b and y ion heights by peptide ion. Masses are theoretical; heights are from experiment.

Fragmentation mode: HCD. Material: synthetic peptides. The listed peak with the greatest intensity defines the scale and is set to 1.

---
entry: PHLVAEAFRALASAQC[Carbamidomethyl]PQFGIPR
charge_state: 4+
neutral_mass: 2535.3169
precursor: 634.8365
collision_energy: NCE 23
mz_array: [175.119, 235.119, 272.172, 295.176, 348.203, 385.256, 407.732, 426.244, 442.277, 447.271, 455.254, 478.933, 487.747, 511.283, 518.309, 521.619, 546.801, 551.777, 574.963, 589.346, 603.343, 607.314, 638.862, 647.351, 650.000, 682.378, 699.023, 717.404, 717.896, 718.030, 718.388, 781.926, 814.457, 861.941, 974.488, 974.497, 1076.542, 1205.679, 1276.716, 1363.748, 1434.785]
intensity_array: [0.02, 0.10, 0.35, 0.04, 0.03, 0.04, 1.00, 0.01, 0.36, 0.02, 0.02, 0.05, 0.27, 0.01, 0.01, 0.13, 0.02, 0.04, 0.36, 0.34, 0.12, 0.03, 0.22, 0.02, 0.06, 0.23, 0.09, 0.08, 0.16, 0.05, 0.19, 0.57, 0.73, 0.37, 0.13, 0.13, 0.04, 0.02, 0.01, 0.01, 0.01]
ann: ["y1", "b2", "y2", "y5++", "b3", "y3", "y7++", "b12+++", "y4", "b4", "b13+++", "b14+++", "y8++", "b9++", "b5", "b15+++", "b10++", "y9++", "b16+++", "y5", "b11++", "b17+++", "b12++", "b6", "b18+++", "b13++", "b19+++", "y6", "b14++", "b20+++", "b7", "b15++", "y7", "b16++", "y8", "b18++", "b20++", "b11", "b12", "b13", "b14"]

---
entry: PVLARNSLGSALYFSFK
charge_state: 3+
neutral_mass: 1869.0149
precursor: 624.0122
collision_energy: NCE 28
mz_array: [147.113, 197.128, 294.181, 310.213, 369.716, 381.213, 426.259, 454.769, 498.285, 528.282, 533.804, 590.346, 671.878, 691.345, 738.426, 745.394, 780.912, 804.429, 837.454, 851.510, 875.466, 886.988, 908.531, 962.498, 1019.520]
intensity_array: [0.10, 0.31, 0.05, 0.05, 0.12, 0.06, 0.06, 0.04, 0.04, 0.11, 0.11, 0.04, 0.03, 0.22, 0.06, 0.04, 0.17, 0.13, 1.00, 0.03, 0.08, 0.32, 0.03, 0.06, 0.20]
ann: ["y1", "b2", "y2", "b3", "b7++", "y3", "b8++", "b9++", "b10++", "y4", "b11++", "b12++", "b13++", "y5", "b7", "y13++", "y14++", "y6", "y15++", "b8", "y7", "y16++", "b9", "y8", "y9"]

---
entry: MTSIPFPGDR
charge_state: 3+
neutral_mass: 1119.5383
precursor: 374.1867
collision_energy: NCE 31
mz_array: [175.119, 222.614, 233.095, 347.167, 433.212, 444.220, 530.264, 591.289, 688.341]
intensity_array: [0.32, 0.21, 0.07, 0.26, 0.22, 1.00, 0.07, 0.07, 0.05]
ann: ["y1", "y4++", "b2", "y3", "b4", "y4", "b5", "y5", "y6"]

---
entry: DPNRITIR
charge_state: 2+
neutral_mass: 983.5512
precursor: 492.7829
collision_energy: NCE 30
mz_array: [175.119, 213.087, 288.203, 329.722, 349.185, 386.743, 389.251, 435.269, 483.231, 502.335, 596.315, 697.363, 810.447]
intensity_array: [0.05, 0.01, 0.01, 0.01, 0.01, 0.01, 0.01, 1.00, 0.01, 0.01, 0.01, 0.01, 0.01]
ann: ["y1", "b2", "y2", "y5++", "b6++", "y6++", "y3", "y7++", "b4", "y4", "b5", "b6", "b7"]

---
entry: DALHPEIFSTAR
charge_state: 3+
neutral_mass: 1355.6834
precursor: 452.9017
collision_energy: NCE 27
mz_array: [174.106, 175.119, 187.071, 217.622, 246.156, 291.156, 332.158, 347.204, 434.236, 437.214, 460.745, 529.275, 581.304, 585.817, 621.336, 663.310, 694.388, 776.394, 823.431, 920.484, 923.462]
intensity_array: [0.02, 0.17, 0.14, 0.04, 0.09, 0.10, 0.06, 0.24, 1.00, 0.22, 0.07, 0.08, 0.45, 0.13, 0.05, 0.38, 0.05, 0.41, 0.02, 0.30, 0.04]
ann: ["y3++", "y1", "b2", "y4++", "y2", "y5++", "b6++", "y3", "y4", "b4", "y8++", "y9++", "y5", "y10++", "y11++", "b6", "y6", "b7", "y7", "y8", "b8"]

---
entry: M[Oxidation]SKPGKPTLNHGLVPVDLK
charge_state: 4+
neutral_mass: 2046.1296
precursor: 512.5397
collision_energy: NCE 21
mz_array: [147.113, 235.075, 260.197, 286.176, 323.173, 335.710, 363.170, 371.699, 403.213, 420.763, 422.220, 422.223, 459.915, 468.273, 489.293, 492.938, 525.289, 535.787, 558.312, 562.330, 571.345, 596.654, 604.316, 605.028, 632.827, 634.039, 645.339, 653.380, 670.413, 689.369, 701.906, 738.903, 840.519, 894.477]
intensity_array: [0.04, 0.02, 0.68, 0.15, 0.13, 0.03, 0.02, 0.02, 0.10, 0.01, 0.18, 0.18, 0.37, 0.37, 0.01, 0.65, 0.02, 0.01, 0.01, 0.06, 0.58, 1.00, 0.11, 0.02, 0.07, 0.02, 0.11, 0.02, 0.14, 0.17, 0.26, 0.39, 0.03, 0.02]
ann: ["y1", "b2", "y2", "y5++", "b6++", "y6++", "b3", "b7++", "b11+++", "y8++", "b12+++", "b8++", "b13+++", "y13+++", "y9++", "b14+++", "b15+++", "b10++", "b16+++", "y16+++", "y5", "b17+++", "b11++", "y17+++", "b12++", "y18+++", "b6", "y12++", "y6", "b13++", "y13++", "b14++", "y8", "b17++"]

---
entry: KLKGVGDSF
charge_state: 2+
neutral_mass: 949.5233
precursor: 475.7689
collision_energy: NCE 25
mz_array: [166.086, 242.186, 253.118, 349.713, 370.281, 393.229, 425.167, 524.235, 526.371, 581.257, 583.393, 698.420, 709.352, 785.452, 822.436]
intensity_array: [1.00, 0.19, 0.73, 0.18, 0.16, 0.43, 0.08, 0.04, 0.25, 0.21, 0.10, 0.64, 0.54, 0.73, 0.76]
ann: ["y1", "b2", "y2", "b7++", "b3", "b8++", "y4", "y5", "b5", "y6", "b6", "b7", "y7", "b8", "y8"]

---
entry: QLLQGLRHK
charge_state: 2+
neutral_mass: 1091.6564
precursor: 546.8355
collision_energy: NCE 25
mz_array: [147.113, 242.150, 284.172, 355.234, 369.722, 426.264, 440.273, 473.783, 483.293, 553.357, 610.378, 738.437, 809.499, 851.521, 946.558]
intensity_array: [0.36, 0.63, 0.23, 0.33, 0.08, 0.34, 0.21, 0.39, 0.26, 0.10, 0.65, 0.73, 0.24, 1.00, 0.27]
ann: ["y1", "b2", "y2", "b3", "y6++", "y7++", "y3", "b8++", "b4", "y4", "y5", "y6", "b7", "y7", "b8"]